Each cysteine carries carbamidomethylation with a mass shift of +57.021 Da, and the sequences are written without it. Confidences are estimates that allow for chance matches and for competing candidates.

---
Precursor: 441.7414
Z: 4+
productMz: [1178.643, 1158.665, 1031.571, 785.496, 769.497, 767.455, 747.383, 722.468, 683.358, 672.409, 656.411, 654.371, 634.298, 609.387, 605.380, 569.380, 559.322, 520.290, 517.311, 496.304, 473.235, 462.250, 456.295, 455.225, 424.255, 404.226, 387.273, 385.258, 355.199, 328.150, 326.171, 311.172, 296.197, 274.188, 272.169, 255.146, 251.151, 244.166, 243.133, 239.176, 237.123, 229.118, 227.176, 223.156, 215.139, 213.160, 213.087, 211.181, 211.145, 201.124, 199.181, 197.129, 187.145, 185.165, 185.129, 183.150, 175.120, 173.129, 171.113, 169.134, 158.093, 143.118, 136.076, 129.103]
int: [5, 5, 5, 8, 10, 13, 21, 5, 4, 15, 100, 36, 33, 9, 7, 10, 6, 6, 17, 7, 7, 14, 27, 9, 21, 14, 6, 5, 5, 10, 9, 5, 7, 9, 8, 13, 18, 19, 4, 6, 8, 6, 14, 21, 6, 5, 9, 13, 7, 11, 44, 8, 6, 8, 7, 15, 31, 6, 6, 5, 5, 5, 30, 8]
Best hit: KDQTLFTYLHLAASR [0.99]
Monoisotopic mass: 1762.9366 Da
Precursor error: -0.1 ppm
Share of listed intensity explained: 22%
Cleavages seen: 8 of 14
Source protein: Alanine dehydrogenase (ald2, A0ABY3Z976)
Species: Streptomyces rimosus
Order not shown by the fragments: K1-T4, T7-Y8, A12-S14
Fragment annotation:
175.120	y1
404.226	y4
517.311	y5
654.371	y6
767.455	y7
1031.571	y9
1178.643	y10
473.235	b4
237.123	b4++
158.093	y1-NH3
455.225	b4-H2O
136.076	imm Y

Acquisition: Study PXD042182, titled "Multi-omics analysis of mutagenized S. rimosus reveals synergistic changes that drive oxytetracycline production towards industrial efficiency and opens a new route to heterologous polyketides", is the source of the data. Sample origin: Streptomyces rimosus subsp. rimosus. Recorded for this sample: material: cells. The peptides result from digestion with trypsin. Run on Q Exactive HF. These are deconvoluted peaks, so an ion of higher charge, the precursor included, can appear at its 1+ m/z.